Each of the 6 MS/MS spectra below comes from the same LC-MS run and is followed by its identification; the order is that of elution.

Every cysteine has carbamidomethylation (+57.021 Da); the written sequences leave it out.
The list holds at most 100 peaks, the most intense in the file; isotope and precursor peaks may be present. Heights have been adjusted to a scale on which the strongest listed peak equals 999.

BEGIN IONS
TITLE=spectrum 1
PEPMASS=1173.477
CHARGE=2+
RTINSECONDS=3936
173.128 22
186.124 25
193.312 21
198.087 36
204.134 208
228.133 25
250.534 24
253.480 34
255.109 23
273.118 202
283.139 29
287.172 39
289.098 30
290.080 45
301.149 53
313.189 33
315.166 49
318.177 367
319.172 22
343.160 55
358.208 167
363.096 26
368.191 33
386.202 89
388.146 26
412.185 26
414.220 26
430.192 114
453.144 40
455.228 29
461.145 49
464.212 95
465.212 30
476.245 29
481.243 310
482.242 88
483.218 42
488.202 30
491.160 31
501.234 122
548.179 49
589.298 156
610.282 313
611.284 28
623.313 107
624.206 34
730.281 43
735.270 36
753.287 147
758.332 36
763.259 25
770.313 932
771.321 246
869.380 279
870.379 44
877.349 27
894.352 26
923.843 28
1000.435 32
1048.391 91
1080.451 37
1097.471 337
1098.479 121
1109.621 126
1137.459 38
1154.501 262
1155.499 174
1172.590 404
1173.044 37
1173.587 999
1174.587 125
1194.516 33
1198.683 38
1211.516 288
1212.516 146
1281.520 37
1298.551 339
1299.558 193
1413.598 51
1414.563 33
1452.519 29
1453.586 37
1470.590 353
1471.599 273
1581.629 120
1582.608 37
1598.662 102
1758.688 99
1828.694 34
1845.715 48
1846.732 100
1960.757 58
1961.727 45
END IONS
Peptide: ASGGIDSCQGDSGGPMVCEYNGK - 99%
Formula: C92H144N28O38S3; Intensity explained: 72%; Order not shown by the fragments: A1-G4, G22-K23
Marked peaks:
186.124 → y2-H2O
198.087 → b3-H2O
204.134 → y2
228.133 → internal GGI
255.109 → b4-H2O
273.118 → b4
289.098 → internal CQ
290.080 → internal CE
301.149 → y3-NH3
315.166 → internal SGGI
318.177 → y3
343.160 → internal GGID
358.208 → a5
363.096 → internal DSC
368.191 → b5-H2O
386.202 → b5
388.146 → internal QGDS
453.144 → internal CEY
461.145 → internal CQGD
464.212 → y4-NH3
465.212 → y4-NH3 M+1
481.243 → y4
482.242 → y4 M+1
483.218 → b6-H2O
488.202 → internal PMVC
501.234 → b6
610.282 → y5
611.284 → y5 M+1
730.281 → b8-H2O
753.287 → y6-NH3
770.313 → y6
771.321 → y6 M+1
869.380 → y7
870.379 → y7 M+1
1000.435 → y8
1048.391 → b11
1080.451 → y9-NH3
1097.471 → y9
1098.479 → y9 M+1
1137.459 → y10-NH3
1154.501 → y10
1155.499 → y10 M+1
1211.516 → y11
1212.516 → y11 M+1
1281.520 → y12-NH3
1298.551 → y12
1299.558 → y12 M+1
1413.598 → y13
1453.586 → y14-NH3
1470.590 → y14
1471.599 → y14 M+1
1581.629 → y15-NH3
1598.662 → y15
1758.688 → y16
1828.694 → y17-NH3
1845.715 → y17
1846.732 → y17 M+1
1960.757 → y18

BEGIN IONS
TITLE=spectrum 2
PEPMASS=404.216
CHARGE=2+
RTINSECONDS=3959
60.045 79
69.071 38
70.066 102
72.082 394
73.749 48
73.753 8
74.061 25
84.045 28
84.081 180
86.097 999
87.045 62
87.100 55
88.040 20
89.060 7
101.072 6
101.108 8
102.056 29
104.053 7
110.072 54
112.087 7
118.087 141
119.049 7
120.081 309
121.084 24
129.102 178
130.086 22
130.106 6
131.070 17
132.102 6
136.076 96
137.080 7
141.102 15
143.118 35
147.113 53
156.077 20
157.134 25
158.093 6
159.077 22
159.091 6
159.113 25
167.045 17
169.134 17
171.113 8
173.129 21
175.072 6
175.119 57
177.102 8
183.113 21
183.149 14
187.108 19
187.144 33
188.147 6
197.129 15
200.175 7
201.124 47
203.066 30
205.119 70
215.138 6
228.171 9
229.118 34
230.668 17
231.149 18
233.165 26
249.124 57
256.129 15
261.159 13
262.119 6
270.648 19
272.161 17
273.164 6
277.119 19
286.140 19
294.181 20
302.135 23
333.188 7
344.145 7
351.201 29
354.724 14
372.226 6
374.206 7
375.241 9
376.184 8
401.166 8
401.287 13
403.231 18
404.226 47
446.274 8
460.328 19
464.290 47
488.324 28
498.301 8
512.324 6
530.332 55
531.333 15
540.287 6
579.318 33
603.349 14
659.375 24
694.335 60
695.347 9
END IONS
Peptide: IDDLGFK - 99%
Formula: C37H58N8O12; Intensity explained: 50%; Order not shown by the fragments: none
Marked peaks:
84.081 → immonium K-NH3
86.097 → immonium L/I
87.100 → immonium L/I M+1
88.040 → immonium D
101.108 → immonium K
120.081 → immonium F
121.084 → immonium F M+1
129.102 → y1-H2O
130.086 → y1-NH3
130.106 → y1-H2O M+1
143.118 → internal LG-CO
147.113 → y1
171.113 → internal LG
201.124 → a2
229.118 → b2
286.140 → internal DLG
294.181 → y2
344.145 → b3
351.201 → y3
401.166 → internal DDLG
446.274 → y4-H2O
464.290 → y4
579.318 → y5
694.335 → y6

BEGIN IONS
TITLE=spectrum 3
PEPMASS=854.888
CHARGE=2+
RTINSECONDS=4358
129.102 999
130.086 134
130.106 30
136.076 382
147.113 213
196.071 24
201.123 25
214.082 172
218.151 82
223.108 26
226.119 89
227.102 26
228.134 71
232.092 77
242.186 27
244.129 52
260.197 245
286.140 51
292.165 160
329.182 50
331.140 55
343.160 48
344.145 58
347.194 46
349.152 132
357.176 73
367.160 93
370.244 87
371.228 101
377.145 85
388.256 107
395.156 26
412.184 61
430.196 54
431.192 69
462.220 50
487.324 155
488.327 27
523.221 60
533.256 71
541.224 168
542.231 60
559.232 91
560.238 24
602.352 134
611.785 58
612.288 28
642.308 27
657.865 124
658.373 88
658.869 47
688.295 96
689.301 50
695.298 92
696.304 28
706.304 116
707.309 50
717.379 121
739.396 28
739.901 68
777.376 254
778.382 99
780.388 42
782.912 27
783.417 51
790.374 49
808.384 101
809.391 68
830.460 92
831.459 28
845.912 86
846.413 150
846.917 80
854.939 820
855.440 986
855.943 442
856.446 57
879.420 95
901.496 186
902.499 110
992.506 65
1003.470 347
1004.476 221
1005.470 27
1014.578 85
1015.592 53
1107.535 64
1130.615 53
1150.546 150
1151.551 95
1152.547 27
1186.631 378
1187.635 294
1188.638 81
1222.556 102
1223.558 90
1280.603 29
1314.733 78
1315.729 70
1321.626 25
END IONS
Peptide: EGDKEFPEPFADEAK - 99%
Formula: C76H109N17O28; Intensity explained: 32%; Order not shown by the fragments: G2-K4, P7-E8, P9-F10
Marked peaks:
129.102 → y1-H2O
130.086 → y1-NH3
130.106 → y1-H2O M+1
147.113 → y1
201.123 → y2-NH3
218.151 → y2
329.182 → y3-H2O
347.194 → y3
412.184 → b4-H2O
430.196 → b4
431.192 → internal PFAD
462.220 → y4
533.256 → y5
541.224 → b5-H2O
542.231 → b5-H2O M+1
559.232 → b5
560.238 → internal PFADE
688.295 → b6-H2O
689.301 → b6-H2O M+1
706.304 → b6
707.309 → b6 M+1
777.376 → y7
778.382 → y7 M+1
790.374 → y14²⁺
1003.470 → y9
1004.476 → y9 M+1
1005.470 → y9 M+2
1150.546 → y10
1151.551 → y10 M+1
1152.547 → y10 M+2
Likely interfering peptide: GSSYKGDIALDDVQLK (2+), giving b3 232.092, y2 260.197, y3 388.256, b4 395.156, y4 487.324, y5 602.352, b7 695.298, y6 717.379, b8 808.384, y7 830.460, b9 879.420, y8 901.496, b10 992.506, y9 1014.578, b11 1107.535, y11 1186.631, b12 1222.556, y12 1314.733, b13 1321.626

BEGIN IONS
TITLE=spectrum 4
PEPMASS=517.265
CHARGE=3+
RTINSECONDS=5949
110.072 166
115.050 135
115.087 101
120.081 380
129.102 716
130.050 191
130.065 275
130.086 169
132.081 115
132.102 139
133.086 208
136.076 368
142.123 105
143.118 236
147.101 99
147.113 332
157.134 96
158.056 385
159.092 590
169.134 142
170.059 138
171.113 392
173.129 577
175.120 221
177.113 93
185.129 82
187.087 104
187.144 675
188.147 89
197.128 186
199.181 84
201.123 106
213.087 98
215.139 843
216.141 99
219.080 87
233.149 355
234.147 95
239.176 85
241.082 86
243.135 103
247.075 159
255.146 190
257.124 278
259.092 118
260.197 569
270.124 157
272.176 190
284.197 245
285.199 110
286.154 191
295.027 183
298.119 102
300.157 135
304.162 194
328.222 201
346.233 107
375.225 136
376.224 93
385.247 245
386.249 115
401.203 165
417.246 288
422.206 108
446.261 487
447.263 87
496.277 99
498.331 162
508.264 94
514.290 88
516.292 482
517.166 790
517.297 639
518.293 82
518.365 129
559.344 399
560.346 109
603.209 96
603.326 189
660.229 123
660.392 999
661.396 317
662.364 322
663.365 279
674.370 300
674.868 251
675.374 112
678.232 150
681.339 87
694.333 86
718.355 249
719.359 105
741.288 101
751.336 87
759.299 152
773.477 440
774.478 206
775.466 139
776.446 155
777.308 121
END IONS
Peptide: MDTTGDGVITIADLK - 99%
Formula: C65H112N16O25S; Intensity explained: 28%; Order not shown by the fragments: M1-D2, T3-V8
Marked peaks:
129.102 → y1-H2O
130.086 → y1-NH3
147.113 → y1
219.080 → a2
247.075 → b2
260.197 → y2
300.157 → internal IAD
328.222 → internal ITI
375.225 → y3
401.203 → internal TIAD
446.261 → y4
447.263 → y4 M+1
514.290 → y10-NH3²⁺
559.344 → y5
560.346 → y5 M+1
603.209 → b6-H2O
660.229 → b7-H2O
660.392 → y6
661.396 → y6 M+1
759.299 → b8-H2O
773.477 → y7
774.478 → y7 M+1
777.308 → b8

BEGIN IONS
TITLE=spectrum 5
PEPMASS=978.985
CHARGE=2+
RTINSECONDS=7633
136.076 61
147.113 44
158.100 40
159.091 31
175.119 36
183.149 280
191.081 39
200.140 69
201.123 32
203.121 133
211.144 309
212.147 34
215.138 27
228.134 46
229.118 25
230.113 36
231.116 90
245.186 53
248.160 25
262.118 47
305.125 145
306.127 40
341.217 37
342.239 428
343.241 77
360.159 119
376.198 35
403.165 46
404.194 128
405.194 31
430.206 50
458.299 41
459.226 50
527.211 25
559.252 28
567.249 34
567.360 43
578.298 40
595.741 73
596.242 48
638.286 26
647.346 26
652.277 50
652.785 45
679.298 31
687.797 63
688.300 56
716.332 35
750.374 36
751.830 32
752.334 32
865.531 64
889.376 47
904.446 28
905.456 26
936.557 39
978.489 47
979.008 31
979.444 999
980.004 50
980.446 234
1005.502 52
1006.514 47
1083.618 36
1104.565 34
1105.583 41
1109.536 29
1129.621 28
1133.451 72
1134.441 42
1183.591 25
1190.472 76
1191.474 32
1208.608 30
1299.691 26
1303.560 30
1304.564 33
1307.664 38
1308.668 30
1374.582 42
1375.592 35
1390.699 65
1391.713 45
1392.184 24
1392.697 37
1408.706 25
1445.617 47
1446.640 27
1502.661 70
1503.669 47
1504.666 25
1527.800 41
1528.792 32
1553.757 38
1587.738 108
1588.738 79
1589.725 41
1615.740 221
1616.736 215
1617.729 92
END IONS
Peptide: RGTDECGIEDGLAAGLPLL - 99%
Formula: C82H137N23O30S; Intensity explained: 35%; Order not shown by the fragments: R1-D4, C6-I8, E9-D10
Marked peaks:
245.186 → y2
342.239 → y3
343.241 → y3 M+1
430.206 → b4
559.252 → b5
595.741 → b11²⁺
596.242 → b11²⁺ M+1
652.277 → b12²⁺
652.785 → b12²⁺ M+1
679.298 → b13-NH3²⁺
687.797 → b13²⁺
688.300 → b13²⁺ M+1
751.830 → b15²⁺
752.334 → b15²⁺ M+1
889.376 → b8
904.446 → b18-H2O²⁺
1133.451 → b10
1190.472 → b11
1191.474 → b11 M+1
1303.560 → b12
1304.564 → b12 M+1
1374.582 → b13
1375.592 → b13 M+1
1445.617 → b14
1502.661 → b15
1503.669 → b15 M+1
1504.666 → b15 M+2
1527.800 → y15
1528.792 → y15 M+1
1587.738 → a16
1588.738 → a16 M+1
1615.740 → b16
1616.736 → b16 M+1
1617.729 → b16 M+2

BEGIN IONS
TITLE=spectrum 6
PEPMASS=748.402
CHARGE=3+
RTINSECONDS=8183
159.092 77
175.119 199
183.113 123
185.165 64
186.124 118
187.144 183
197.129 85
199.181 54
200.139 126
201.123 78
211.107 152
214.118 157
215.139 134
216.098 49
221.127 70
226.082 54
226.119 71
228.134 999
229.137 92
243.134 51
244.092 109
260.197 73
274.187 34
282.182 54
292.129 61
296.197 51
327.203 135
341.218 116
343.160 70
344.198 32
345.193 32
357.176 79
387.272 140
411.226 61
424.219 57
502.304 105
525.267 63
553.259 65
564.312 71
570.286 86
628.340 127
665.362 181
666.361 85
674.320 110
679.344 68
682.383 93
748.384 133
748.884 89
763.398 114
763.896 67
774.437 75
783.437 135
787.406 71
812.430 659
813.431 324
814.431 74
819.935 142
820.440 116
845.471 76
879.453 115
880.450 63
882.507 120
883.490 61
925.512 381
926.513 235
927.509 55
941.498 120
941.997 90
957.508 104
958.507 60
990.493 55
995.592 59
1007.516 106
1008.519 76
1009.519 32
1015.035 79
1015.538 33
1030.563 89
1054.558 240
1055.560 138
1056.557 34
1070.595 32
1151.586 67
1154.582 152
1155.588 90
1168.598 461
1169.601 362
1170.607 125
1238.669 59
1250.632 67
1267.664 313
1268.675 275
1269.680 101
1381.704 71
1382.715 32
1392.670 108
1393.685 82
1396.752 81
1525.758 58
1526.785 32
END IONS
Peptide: LTFGSVLESADQIVTHADVLK - 99%
Formula: C100H163N25O33; Intensity explained: 17%; Order not shown by the fragments: L1-T2, G4-V6, S9-A10, D11-Q12, H16-V19, L20-K21
Marked peaks:
187.144 → a2
197.129 → b2-H2O
215.139 → b2
260.197 → y2
344.198 → b3-H2O
665.362 → y6-NH3
666.361 → y6-NH3 M+1
682.383 → y6
763.398 → y14²⁺
763.896 → y14²⁺ M+1
783.437 → y7
819.935 → y15²⁺
820.440 → y15²⁺ M+1
882.507 → y8
941.498 → y18²⁺
941.997 → y18²⁺ M+1
995.592 → y9
1015.035 → y19²⁺
1015.538 → y19²⁺ M+1
1238.669 → y11
1396.752 → y13
Likely interfering peptide: INVNEIFYDLVR (2+), giving y1 175.119, b2 228.134, y2 274.187, b3 327.203, y3 387.272, b5 570.286, y6 812.430, y7 925.512, y8 1054.558, y9 1168.598, y10 1267.664, y11 1381.704

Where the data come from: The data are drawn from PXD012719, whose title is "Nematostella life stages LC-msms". Origin (species): Nematostella vectensis. Proteins were subjected to digestion with trypsin. The fragmentation method was HCD, and the measurements were made on Q Exactive.